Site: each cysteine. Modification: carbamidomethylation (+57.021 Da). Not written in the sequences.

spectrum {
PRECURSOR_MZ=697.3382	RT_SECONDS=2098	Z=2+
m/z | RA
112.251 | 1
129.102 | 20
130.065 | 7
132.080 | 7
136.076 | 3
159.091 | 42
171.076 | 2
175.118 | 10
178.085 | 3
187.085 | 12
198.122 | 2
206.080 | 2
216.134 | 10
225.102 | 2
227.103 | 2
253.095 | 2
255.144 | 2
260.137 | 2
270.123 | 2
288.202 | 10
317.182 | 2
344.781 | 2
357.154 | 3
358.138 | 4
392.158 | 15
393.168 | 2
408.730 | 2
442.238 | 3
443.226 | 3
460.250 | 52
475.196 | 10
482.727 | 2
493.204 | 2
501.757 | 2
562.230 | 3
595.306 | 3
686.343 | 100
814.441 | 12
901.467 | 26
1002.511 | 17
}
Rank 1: [+42.0106]-YWTSKPEPSTR (secure, 99%)
Calculated mass: 1392.6674 Da; Precursor mass error: -4.0 ppm; Cleavages seen: 7 of 10; Observed mass: 1392.662 Da
Matched peaks: {"686.343": "y6+", "460.250": "y4+", "159.091": "imm W", "901.467": "y8+", "1002.511": "y9+", "392.158": "b2+", "814.441": "y7+", "216.134": "internal SK", "175.118": "y1+", "475.196": "b3-H2O+", "443.226": "y4-NH3+", "178.085": "a1+", "562.230": "b4-H2O+", "136.076": "imm Y", "442.238": "y4-H2O+", "501.757": "y9++", "317.182": "internal TSK", "493.204": "b3+", "198.122": "internal SK-H2O", "206.080": "b1+", "227.103": "internal PE"}

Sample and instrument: The biological material was derived from Homo sapiens. Peptides were produced with trypsin as the protease. The experiment used HCD for fragmentation.